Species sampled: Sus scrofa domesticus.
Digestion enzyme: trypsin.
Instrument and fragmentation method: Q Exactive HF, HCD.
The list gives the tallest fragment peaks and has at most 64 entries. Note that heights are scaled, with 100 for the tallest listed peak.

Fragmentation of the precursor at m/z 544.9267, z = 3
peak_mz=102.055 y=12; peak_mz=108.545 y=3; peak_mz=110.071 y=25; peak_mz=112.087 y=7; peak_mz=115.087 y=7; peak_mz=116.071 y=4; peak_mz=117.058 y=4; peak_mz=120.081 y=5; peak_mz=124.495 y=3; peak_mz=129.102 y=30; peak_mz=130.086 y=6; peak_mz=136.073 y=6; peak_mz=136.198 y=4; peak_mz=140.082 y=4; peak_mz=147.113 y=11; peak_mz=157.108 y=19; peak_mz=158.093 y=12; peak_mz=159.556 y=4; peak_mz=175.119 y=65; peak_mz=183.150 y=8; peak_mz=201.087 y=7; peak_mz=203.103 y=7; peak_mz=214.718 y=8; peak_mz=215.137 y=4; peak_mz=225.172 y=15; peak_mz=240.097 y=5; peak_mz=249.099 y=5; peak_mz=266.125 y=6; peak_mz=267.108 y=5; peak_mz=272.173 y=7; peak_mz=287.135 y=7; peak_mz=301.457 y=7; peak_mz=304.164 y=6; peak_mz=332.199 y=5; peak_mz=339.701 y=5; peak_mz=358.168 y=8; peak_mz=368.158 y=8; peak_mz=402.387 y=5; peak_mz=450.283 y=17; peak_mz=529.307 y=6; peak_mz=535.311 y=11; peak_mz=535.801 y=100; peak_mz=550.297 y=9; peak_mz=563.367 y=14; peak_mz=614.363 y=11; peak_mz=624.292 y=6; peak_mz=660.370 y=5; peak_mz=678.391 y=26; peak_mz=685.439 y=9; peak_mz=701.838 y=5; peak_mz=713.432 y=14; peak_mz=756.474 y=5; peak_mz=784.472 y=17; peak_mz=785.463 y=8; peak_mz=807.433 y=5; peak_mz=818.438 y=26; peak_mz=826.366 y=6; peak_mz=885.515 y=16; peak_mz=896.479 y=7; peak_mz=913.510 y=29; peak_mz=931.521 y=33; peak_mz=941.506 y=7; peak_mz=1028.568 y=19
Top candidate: TEHQQDSEDLFRK
P(correct): 0.99
Elemental formula: C68H105N21O26 | Error: +2.6 ppm | Bond coverage: 7 of 12 | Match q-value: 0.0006 | Source protein: Sad1 and UNC84 domain containing 2 (SUN2, A0A0B8RT38) | Protein's organism: Sus scrofa | Measured neutral mass: 1631.758 Da | Stretches of unproven order: T1-E2, Q4-S7, F11-R12
Explained peaks:
147.113 → y1 +K
450.283 → y3 +FR
563.367 → y4 +L
678.391 → y5 +D
339.701 → y5++
807.433 → y6 +E
701.838 → y11++
368.158 → b3 +TEH
129.102 → y1-H2O
130.086 → y1-NH3
240.097 → b4-NH3++
203.103 → a2
102.055 → Imm-E
110.071 → Imm-H
112.087 → Imm-R-NH3
120.081 → Imm-F
Likely also present: RISAVSVAER [z=2] - y1 175.119, y2 304.164, b6 614.363, y6 660.370, b7 713.432, b8 784.472, y8 818.438, b9 913.510, y9 931.521